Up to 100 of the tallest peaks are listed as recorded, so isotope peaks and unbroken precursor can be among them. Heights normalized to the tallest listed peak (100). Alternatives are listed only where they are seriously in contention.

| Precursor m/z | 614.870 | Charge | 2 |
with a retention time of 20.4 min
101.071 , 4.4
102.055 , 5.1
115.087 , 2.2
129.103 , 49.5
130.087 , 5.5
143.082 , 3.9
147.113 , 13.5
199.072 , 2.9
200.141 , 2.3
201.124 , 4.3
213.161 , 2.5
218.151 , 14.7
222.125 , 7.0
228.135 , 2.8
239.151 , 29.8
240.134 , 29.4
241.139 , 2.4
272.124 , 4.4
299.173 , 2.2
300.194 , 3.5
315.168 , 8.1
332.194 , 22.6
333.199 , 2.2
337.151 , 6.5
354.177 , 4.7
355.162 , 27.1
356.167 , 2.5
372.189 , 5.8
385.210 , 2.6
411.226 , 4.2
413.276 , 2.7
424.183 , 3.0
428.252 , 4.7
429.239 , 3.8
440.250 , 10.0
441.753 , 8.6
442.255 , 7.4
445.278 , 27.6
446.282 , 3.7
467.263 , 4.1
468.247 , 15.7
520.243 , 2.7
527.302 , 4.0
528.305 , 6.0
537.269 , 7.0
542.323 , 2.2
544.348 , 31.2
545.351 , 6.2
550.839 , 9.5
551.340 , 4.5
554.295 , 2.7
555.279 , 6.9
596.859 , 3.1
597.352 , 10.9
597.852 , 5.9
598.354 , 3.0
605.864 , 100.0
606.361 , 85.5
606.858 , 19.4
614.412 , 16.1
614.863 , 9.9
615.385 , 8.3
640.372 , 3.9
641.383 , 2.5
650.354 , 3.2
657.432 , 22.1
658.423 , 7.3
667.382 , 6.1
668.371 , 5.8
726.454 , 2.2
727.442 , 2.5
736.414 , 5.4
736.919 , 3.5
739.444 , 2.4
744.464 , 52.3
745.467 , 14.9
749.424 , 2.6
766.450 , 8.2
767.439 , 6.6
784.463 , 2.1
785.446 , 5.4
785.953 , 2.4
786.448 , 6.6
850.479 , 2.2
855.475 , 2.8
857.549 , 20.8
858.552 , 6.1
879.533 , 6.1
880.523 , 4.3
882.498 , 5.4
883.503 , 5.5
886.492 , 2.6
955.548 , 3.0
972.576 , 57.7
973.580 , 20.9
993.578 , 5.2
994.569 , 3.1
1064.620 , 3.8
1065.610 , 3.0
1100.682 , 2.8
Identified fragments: y1 +K (147.113), y2 +A (218.151), y3 +N (332.194), y4 +L (445.278), y5 +V (544.348), y6 +I (657.432), y7 +S (744.464), y8 +L (857.549), y9 +D (972.576), y10 +K (1100.682), y10^2+ (550.839), b3 +QKD (372.189), b7 (784.463), y1-18 (129.103), y1-17 (130.087), y2-18 (200.141), y2-17 (201.124), y3-17 (315.168), y4-17 (428.252), y7-18 (726.454), y7-17 (727.442), y9-17 (955.548), y10-17^2+ (542.323), b2-18 (239.151), b2-17 (240.134), b3-18 (354.177), b3-17 (355.162), b4-18 (467.263), b4-17 (468.247), b5-18 (554.295), b5-17 (555.279), b6-18 (667.382), b7-18 (766.450), b7-17 (767.439), b8-18 (879.533), b8-17 (880.523), b9-18 (993.578), b9-17 (994.569), b10-18 (1064.620), a1 (101.071), precursor-18^2+ (605.864), int. IV (213.161), int. LN (228.135), int. LNA (299.173), int. SIV (300.194), int. LSIV (413.276), int. DLSI (429.239), b2-17 M+1 (241.139), y3 M+1 (333.199), b3-17 M+1 (356.167), y4 M+1 (446.282), y5 M+1 (545.351), y10^2+ M+1 (551.340), precursor-18^2+ M+1 (606.361), precursor-18^2+ M+2 (606.858), y7 M+1 (745.467), y8 M+1 (858.552), y9 M+1 (973.580)
Top candidate: QKDLSIVLNAK 99%
Modified residues: none; Calculated monoisotopic mass: 1227.7187 Da; Protein: Putative ABC transport system substrate-binding protein (SAMN02745219_02680, A0A1M6JRJ3); Neutral mass: 1227.725 Da

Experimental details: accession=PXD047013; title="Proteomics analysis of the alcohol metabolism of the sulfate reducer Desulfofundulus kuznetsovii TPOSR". The sample was obtained from Desulfofundulus sp. TPOSR. Experimental condition: strain: TPOSR (DSM 110707); genome: GCF_011393055.1; material: cells; treatment: lactate (20 mM) as electron donor; time: mid-exponential phase. The protein sample was treated with trypsin for digestion. Measured on Orbitrap Exploris 480 (HCD).